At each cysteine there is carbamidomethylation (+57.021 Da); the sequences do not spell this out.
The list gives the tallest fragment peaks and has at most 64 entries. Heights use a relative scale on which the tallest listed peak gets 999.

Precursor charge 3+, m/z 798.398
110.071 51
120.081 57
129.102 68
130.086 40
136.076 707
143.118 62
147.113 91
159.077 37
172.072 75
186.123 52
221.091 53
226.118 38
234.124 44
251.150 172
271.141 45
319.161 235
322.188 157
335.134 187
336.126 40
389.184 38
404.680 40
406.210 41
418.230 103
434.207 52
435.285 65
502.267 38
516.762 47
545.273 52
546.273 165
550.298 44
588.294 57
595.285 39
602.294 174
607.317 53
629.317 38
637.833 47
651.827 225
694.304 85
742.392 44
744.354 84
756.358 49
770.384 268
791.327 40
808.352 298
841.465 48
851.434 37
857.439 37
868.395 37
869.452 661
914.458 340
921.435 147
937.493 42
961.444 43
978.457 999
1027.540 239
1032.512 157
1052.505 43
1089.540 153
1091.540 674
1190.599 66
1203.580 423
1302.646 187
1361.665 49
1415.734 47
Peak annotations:
978.46  y9
136.08  Imm-Y
1091.54  y10
869.45  b8
1203.58  b11
914.46  y9-CH4SO
808.35  y7
770.38  b7
1027.54  y10-CH4SO
319.16  y3
651.83  b12^2+
1302.65  b12
335.13  internal YGN
602.29  b11^2+
251.15  b2
546.27  y10^2+
322.19  b3
1032.51  b9
1089.54  b10
921.44  y8
418.23  y4
147.11  y1
694.30  y6
744.35  y7-CH4SO
172.07  internal GN
129.10  y1-H2O
1190.60  y11
221.09  internal GY
607.32  b6
545.27  b10^2+
434.21  internal VYGN
110.07  Imm-H
1361.67  y13
1415.73  b13
516.76  b9^2+
271.14  internal GNV
742.39  a7
550.30  b5
791.33  y7-NH3
130.09  y1-NH3
404.68  y7^2+
857.44  y8-CH4SO
851.43  b8-H2O
Putative peptide: LHAIN(deam)GYVYGNVLGLNM(ox)EVGDK [98%]
Modified residues: deamidation on N5 and oxidation on M17 | Molecular formula: C106H165N27O34S | Calculated mass: 2392.1733 Da | Bonds covered: 17 of 21 | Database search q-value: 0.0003 | Neutral mass: 2392.172 Da | Stretches of unproven order: L1-H2, I4-N5, M17-E18, G20-D21

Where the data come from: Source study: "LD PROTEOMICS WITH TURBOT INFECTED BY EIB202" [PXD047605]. In terms of species, the sample is from Scophthalmus maximus. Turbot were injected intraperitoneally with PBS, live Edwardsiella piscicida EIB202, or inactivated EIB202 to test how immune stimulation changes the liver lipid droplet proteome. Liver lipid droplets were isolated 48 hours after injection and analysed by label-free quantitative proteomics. Recorded for this sample: material: liver lipid droplets; time: 48 hours post-injection; treatment: PBS injection (control). Digestion enzyme: trypsin. Acquisition details: instrument Q Exactive HF, fragmentation HCD.